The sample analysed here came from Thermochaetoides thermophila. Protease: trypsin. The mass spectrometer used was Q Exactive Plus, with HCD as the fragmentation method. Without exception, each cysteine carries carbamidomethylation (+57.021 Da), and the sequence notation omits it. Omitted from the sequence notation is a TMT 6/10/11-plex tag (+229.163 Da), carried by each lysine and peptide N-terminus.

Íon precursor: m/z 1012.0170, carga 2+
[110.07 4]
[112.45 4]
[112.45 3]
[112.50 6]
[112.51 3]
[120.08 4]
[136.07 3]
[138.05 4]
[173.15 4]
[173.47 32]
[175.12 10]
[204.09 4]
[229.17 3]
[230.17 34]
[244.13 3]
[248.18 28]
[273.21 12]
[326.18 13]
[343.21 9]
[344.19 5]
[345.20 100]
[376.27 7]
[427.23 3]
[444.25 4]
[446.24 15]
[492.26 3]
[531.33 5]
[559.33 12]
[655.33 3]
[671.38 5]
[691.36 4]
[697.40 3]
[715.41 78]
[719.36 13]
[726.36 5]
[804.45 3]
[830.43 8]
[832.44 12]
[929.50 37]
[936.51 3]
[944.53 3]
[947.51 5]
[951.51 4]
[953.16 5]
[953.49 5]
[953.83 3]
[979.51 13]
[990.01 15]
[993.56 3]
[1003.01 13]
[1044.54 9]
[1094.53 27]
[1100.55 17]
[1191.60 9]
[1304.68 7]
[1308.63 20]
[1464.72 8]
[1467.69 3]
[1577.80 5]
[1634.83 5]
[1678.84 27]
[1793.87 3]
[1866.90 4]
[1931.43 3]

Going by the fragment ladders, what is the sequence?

A neutral mass of 2022.019 Da follows from the precursor at m/z 1012.0170 with charge 2+.

y series, read from the C-terminus, starting from water plus a proton (19.018):
y1 175.12: +156.10 = R
y3 343.21: +168.09 = tentatively A + P, order unknown
y4 444.25: +101.04 = T
y? 715.41: +271.16 = a stretch that the mass alone does not identify
y? 830.43: +115.02 = D
y? 929.50: +99.07 = V
y? 1044.54: +115.04 = D
y? 1191.60: +147.06 = F
y? 1304.68: +113.08 = L/I
y? 1464.72: +160.04 = C(+57.02)
y? 1577.80: +113.08 = L/I
y? 1678.84: +101.04 = T
From the last y ion up to MH+: 344.19 = perhaps D, after taking off the terminal +229.16

We read the b series from the N-terminus, starting from a proton (1.007):
b1 345.20: +344.19 = perhaps D, after taking off the terminal +229.16
b2 446.24: +101.04 = T
b3 559.33: +113.09 = L/I
b4 719.36: +160.03 = C(+57.02)
b5 832.44: +113.08 = L/I
b6 979.51: +147.07 = F
b7 1094.53: +115.02 = D
b9 1308.63: +214.10 = tentatively D + V, order unknown

Sequence with mass gaps: [344.19]TLCLFDVD[271.16]T[168.09]R. L stands for leucine or isoleucine, which have the same mass.

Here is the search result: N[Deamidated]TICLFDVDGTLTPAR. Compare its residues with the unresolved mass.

[TMT6plex]-N[Deamidated] accounts for the 344.19 gap (calc. 344.190).
GTL accounts for the 271.16 gap (calc. 271.153).
PA accounts for the 168.09 gap (calc. 168.090).
Whole peptide: calculated 2022.029 Da, measured 2022.019.

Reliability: secure, 99%
Peak identities: imm(F) at 120.08, y1 at 175.12, intact tag at 230.17, y3-NH3 at 326.18, y3 at 343.21, b1 at 345.20, y4-NH3 at 427.23, y4 at 444.25, b2 at 446.24, a3 at 531.33, b3 at 559.33, a4 at 691.36, y7-H2O at 697.40, y7 at 715.41, b4 at 719.36, a5 at 804.45, y8 at 830.43, b5 at 832.44, y9 at 929.50, a6 at 951.51, b6 at 979.51, prec-H2O²⁺ at 1003.01, y10 at 1044.54, b7 at 1094.53, y11 at 1191.60, y12 at 1304.68, b9 at 1308.63, y13 at 1464.72, y14 at 1577.80, y15 at 1678.84